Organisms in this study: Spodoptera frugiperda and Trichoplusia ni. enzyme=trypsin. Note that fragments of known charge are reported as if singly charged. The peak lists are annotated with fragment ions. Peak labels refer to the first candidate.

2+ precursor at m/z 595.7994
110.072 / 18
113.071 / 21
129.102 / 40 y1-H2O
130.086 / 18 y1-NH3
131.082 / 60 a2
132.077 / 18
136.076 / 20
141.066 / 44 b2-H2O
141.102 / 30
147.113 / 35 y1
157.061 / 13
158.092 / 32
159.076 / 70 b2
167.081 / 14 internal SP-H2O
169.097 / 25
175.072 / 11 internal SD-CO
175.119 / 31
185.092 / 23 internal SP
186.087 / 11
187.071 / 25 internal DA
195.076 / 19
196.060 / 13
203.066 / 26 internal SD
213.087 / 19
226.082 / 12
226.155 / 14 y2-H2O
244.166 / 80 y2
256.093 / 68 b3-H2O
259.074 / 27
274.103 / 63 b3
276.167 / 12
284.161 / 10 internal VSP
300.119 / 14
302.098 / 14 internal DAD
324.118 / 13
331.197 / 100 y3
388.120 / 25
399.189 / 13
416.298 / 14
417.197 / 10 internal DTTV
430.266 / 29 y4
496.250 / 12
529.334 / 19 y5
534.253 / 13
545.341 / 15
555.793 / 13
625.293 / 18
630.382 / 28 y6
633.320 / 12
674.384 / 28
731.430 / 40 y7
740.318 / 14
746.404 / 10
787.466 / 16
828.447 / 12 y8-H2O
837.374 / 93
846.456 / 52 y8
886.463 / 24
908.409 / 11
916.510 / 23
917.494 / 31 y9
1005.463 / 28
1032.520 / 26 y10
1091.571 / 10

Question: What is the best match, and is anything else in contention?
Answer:
#1 ASDADTTVVSPK, confident